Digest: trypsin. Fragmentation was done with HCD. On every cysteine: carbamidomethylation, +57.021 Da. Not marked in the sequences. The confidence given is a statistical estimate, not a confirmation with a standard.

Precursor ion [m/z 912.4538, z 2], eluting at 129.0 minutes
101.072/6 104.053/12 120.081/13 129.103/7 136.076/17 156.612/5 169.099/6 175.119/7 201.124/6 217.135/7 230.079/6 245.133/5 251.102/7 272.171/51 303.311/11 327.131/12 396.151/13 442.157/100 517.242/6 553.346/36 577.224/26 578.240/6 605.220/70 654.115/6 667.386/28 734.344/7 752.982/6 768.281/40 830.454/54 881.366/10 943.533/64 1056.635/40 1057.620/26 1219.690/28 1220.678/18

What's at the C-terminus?
Arginine, R.

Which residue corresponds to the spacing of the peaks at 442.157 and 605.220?
gap=163.063; residue=tyrosine (Y); residue mass=163.063

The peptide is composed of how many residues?
The peptide is 15 residues long.

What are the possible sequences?
(pyro)-QTNDYYILYNPALPR
Probability: 99%

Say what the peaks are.
| m/z | ion |
|---|---|
| 101.07 | Imm-Q |
| 136.08 | Imm-Y |
| 169.10 | int. PA |
| 175.12 | y1 |
| 230.08 | int. ND |
| 272.17 | y2 |
| 327.13 | b3 |
| 442.16 | b4 |
| 553.35 | y5 |
| 577.22 | a5 |
| 605.22 | b5 |
| 667.39 | y6 |
| 768.28 | b6 |
| 830.45 | y7 |
| 881.37 | b7 |
| 943.53 | y8 |
| 1219.69 | y10 |

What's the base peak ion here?
The peak at m/z 442.157 is the ion b4, which here means the first 4 residues (QTND), charge 1+.

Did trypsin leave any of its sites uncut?
No site was missed.

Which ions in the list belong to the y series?
y1, y2, y5, y6, y7, y8 and y10.